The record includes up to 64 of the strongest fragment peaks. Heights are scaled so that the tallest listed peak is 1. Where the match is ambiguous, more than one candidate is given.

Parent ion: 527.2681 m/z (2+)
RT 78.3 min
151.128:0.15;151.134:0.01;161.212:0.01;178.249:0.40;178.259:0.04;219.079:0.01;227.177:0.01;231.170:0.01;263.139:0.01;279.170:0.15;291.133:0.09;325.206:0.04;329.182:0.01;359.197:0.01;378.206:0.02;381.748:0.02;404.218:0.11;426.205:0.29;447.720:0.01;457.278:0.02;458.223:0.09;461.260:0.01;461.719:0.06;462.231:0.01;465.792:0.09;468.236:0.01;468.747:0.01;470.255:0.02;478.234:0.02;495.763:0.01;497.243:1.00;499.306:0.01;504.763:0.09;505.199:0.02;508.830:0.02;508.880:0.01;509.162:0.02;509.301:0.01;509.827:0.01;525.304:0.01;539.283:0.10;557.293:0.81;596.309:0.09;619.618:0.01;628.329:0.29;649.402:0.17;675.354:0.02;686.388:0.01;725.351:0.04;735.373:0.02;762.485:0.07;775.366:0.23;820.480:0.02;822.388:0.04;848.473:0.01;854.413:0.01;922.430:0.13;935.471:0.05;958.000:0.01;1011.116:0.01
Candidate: SLQEVAM(+15.99)FL (0.99)
PTMs: oxidation on M7
Matched intensity: 63%
Backbone bonds with an ion: 6 of 8
Taxon: Homo sapiens
Neutral mass: 1052.522 Da
Marked peaks: 279.17: y2; 426.21: y3; 497.24: y4; 596.31: y5; 725.35: y6; 329.18: b3; 458.22: b4; 557.29: b5; 628.33: b6; 775.37: b7; 922.43: b8; 539.28: b5-18; 219.08: internal AM(+15.99)

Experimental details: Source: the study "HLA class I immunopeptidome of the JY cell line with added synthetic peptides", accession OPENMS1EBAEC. Taxonomy: Homo sapiens. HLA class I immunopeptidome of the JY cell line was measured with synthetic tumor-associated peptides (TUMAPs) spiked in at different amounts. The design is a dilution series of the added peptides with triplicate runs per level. Experimental condition: strain: JY cell line. The workflow contained no protease digestion step. The peptide ions were fragmented by CID.